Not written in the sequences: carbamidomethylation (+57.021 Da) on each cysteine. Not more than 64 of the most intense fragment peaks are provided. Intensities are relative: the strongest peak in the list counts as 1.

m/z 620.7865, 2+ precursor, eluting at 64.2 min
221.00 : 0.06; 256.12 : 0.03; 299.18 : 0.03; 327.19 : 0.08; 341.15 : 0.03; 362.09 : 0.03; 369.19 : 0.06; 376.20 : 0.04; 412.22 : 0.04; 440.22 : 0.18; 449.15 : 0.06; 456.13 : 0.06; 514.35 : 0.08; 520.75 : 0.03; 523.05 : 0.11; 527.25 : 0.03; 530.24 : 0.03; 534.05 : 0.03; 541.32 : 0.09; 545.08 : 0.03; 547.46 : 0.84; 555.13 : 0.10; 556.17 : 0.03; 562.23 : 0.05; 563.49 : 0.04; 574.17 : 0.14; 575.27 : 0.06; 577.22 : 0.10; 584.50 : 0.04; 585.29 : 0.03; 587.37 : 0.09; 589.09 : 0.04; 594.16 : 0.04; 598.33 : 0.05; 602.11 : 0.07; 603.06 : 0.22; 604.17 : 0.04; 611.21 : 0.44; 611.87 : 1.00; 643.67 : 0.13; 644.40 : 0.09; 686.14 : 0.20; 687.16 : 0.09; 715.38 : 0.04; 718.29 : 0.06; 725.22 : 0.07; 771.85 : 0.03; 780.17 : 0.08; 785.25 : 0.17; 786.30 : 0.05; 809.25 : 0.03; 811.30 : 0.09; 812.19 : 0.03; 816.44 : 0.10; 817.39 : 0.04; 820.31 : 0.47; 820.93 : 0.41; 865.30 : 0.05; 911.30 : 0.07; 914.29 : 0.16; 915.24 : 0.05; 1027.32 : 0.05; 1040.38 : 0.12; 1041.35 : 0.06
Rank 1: GGVLEVYM(+15.99)GHY (high)
Elemental formula: C56H81N13O17S
Calculated monoisotopic mass: 1239.5594 Da
Error: -0.8 ppm
Explained intensity: 31%
Organism: Escherichia coli
Measured neutral mass: 1239.558 Da
Order not fixed by the main ion series: G1-V3, G9-Y11
Interpreted peaks: prec-H2O²⁺ at 611.87, y5 at 686.14, y6 at 785.25, y7 at 914.29, y4 at 523.05, y5 M+1 at 687.16, b4 at 327.19, b7 at 718.29, b5 at 456.13, y7 M+1 at 915.24, y8 at 1027.32, b8 at 865.30, y6 M+1 at 786.30, y3 at 376.20, a6 at 527.25, a4 at 299.18

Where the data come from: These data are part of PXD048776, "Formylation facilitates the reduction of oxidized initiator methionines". The sample comes from Escherichia coli. The sample: method: C18 nanoLC, Orbitrap Fusion Lumos, positive mode, DDA CID. enzyme=trypsin. Fragmentation method: CID. Fragment tolerance: 0.5 m/z.